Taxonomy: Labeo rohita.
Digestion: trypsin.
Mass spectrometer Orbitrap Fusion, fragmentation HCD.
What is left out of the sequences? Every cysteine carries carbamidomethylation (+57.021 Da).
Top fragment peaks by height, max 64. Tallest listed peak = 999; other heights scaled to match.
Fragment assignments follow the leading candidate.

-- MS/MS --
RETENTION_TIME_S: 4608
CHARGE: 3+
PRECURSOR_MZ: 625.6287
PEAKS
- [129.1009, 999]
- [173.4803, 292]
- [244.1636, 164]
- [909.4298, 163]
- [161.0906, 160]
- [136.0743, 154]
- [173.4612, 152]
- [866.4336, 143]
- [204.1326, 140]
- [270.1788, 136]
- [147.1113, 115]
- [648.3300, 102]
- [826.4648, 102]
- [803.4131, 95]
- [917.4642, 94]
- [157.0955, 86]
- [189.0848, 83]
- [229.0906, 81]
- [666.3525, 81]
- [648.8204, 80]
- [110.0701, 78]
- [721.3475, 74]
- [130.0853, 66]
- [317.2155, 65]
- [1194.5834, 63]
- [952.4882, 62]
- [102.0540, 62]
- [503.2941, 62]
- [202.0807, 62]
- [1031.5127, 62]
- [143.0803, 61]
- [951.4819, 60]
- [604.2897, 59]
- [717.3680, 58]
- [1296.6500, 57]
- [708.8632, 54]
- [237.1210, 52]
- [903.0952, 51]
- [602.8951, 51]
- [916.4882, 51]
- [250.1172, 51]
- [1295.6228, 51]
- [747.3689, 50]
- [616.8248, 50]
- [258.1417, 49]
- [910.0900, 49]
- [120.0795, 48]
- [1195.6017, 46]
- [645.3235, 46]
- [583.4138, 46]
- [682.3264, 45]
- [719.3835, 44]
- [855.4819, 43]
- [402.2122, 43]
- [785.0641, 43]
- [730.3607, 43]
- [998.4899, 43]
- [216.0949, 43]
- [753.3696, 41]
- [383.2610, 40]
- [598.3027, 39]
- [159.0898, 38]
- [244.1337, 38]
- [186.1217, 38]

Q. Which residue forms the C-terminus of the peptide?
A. Lysine (K)

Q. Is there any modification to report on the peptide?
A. No, none to report.

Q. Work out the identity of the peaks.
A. y1 147.1113; y2 204.1326; y3 317.2155; y4 503.2941; y5 666.3525; y6 803.4131; y6 2+ 402.2122; y7 916.4882; y8 1031.5127; y9 1194.5834; y10 1295.6228; b2 189.0848; y1-H2O 129.1009; y1-NH3 130.0853; y2-H2O 186.1217; y11-NH3 2+ 721.3475; a2 161.0906; Imm-H 110.0701; Imm-Y 136.0743; Imm-W 159.0898

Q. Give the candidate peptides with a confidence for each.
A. TSNNYTYDIHYWLGK
ID confidence: 99%

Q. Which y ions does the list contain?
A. y1, y2, y3, y4, y5, y6, y7, y8, y9 and y10.